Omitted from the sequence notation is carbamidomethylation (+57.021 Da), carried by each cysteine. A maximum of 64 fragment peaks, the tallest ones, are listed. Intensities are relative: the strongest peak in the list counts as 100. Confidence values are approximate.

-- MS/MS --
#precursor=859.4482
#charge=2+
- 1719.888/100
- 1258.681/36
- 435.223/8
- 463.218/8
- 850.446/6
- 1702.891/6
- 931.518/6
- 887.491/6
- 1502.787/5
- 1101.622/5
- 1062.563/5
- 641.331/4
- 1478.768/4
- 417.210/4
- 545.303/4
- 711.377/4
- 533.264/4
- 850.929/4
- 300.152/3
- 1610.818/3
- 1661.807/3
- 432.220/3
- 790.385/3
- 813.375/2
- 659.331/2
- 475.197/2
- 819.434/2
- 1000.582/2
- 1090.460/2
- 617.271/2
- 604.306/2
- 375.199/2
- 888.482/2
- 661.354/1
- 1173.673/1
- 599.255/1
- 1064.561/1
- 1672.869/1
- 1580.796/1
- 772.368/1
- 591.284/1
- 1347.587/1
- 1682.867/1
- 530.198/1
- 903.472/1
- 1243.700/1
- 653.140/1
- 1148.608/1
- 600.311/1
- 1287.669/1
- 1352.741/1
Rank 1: TNQMAATIK(hib)QLEQR [0.40]
Precursor neutral mass: 1716.882 Da
Identified fragments:
432.220  y3
475.197  b4
545.303  y4
599.255  b6-H2O
617.271  b6
850.446  precursor-H2O++
850.929  precursor-NH3++
887.491  y6
1000.582  y7
1101.622  y8
1243.700  y10
1502.787  y12

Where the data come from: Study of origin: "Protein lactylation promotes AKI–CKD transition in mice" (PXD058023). Sampled organism(s): Mus musculus. The sample: material: kidney. Proteolysis: trypsin. The peptides were measured on timsTOF Pro. The software merged each recognised isotope cluster into one peak at charge 1.